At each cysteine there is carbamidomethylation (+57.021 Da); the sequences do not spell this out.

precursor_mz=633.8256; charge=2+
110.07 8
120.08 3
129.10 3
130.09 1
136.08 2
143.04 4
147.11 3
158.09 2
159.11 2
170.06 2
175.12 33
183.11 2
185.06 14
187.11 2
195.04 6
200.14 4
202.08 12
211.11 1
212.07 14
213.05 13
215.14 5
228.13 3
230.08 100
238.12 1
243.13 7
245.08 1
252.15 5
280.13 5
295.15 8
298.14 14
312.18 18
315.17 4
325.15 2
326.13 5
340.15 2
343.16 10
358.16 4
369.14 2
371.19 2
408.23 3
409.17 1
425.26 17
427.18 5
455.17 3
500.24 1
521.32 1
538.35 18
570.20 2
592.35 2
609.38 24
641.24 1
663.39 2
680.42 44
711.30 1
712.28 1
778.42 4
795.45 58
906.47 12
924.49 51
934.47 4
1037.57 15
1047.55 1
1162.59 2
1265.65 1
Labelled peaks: 230.08 [b2] | 795.45 [y7] | 924.49 [y8] | 680.42 [y6] | 175.12 [y1] | 609.38 [y5] | 538.35 [y4] | 312.18 [y2] | 425.26 [y3] | 1037.57 [y9] | 212.07 [b2-H2O] | 213.05 [b2-NH3] | 906.47 [y8-H2O] | 202.08 [a2] | 343.16 [b3] | 295.15 [y2-NH3] | 110.07 [imm. H] | 243.13 [internal LE] | 215.14 [internal LE-CO] | 326.13 [b3-NH3] | 778.42 [y7-NH3] | 358.16 [internal LED] | 200.14 [internal NL-CO] | 315.17 [a3] | 408.23 [y3-NH3] | 455.17 [b4-NH3] | 228.13 [internal NL] | 158.09 [y1-NH3] | 340.15 [internal LED-H2O] | 663.39 [y6-NH3] | 371.19 [internal DAAL] | 325.15 [b3-H2O] | 592.35 [y5-NH3] | 570.20 [b5-NH3] | 521.32 [y4-NH3] | 641.24 [b6-NH3] | 245.08 [internal ED] | 712.28 [b7-NH3] | 711.30 [b7-H2O]
Likeliest peptide: DNLEDAALLHR
Match confidence: 99%
PTMs: none
Theoretical neutral mass: 1265.6364 Da
Mass error: +0.2 ppm
Bond coverage: 9 of 10
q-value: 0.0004
Order not shown by the fragments: D1-N2

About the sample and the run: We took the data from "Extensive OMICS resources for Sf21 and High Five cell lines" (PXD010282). Organisms in this study: Spodoptera frugiperda and Trichoplusia ni. Recorded for this sample: strain: Sf21; material: cells; extract: tryptic peptides, high pH reversed-phase prefractionated; method: MaxQuant Andromeda peak list, HCD FTMS. Proteins were subjected to digestion with trypsin. Where isotope peaks gave a fragment's charge, it was converted to its singly charged m/z.